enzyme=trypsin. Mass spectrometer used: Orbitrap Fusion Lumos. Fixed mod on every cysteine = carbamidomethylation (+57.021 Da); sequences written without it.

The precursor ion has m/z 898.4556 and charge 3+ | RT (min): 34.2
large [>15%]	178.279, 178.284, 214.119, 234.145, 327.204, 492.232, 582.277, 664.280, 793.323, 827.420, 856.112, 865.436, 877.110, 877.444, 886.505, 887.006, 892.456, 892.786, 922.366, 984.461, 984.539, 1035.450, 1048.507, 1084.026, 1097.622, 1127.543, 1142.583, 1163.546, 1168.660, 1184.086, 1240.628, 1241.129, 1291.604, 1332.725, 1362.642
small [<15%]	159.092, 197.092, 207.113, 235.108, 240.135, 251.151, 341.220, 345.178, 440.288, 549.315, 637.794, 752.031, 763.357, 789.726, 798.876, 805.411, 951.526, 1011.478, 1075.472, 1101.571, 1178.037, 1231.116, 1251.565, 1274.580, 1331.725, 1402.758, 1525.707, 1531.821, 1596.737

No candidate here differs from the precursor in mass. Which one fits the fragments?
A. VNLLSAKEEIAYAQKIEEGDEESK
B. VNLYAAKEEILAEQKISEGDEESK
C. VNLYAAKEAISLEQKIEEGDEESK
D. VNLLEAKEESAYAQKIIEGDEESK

Choose A, VNLLSAKEEIAYAQKIEEGDEESK. The matched b and y ions number 31 for A, 9 for B, 16 for C and 11 for D.

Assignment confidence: firm, 99%
Matched peaks:
y2 234.145
y4 492.232
y6 664.280
y7 793.323
y8 922.366
y9 1035.450
y10 1163.546
y10++ 582.277
y11 1291.604
y12 1362.642
y13 1525.707
y13++ 763.357
y14 1596.737
y14++ 798.876
y17++ 984.461
y18++ 1048.507
y19++ 1084.026
y20++ 1127.543
y21++ 1184.086
y21+++ 789.726
y22++ 1240.628
y22+++ 827.420
y23+++ 865.436
b2 214.119
b3 327.204
b4 440.288
b9 984.539
b10 1097.622
b10++ 549.315
b11 1168.660
b12 1331.725
b13 1402.758
b16++ 886.505
b20++ 1101.571
y3-H2O 345.178
y11-NH3 1274.580
y11-NH3++ 637.794
b2-NH3 197.092
parent-H2O+++ 892.456
parent-NH3+++ 892.786
AY-CO internal 207.113
AY internal 235.108
NLL internal 341.220
b16++ 13C 887.006
y22++ 13C 1241.129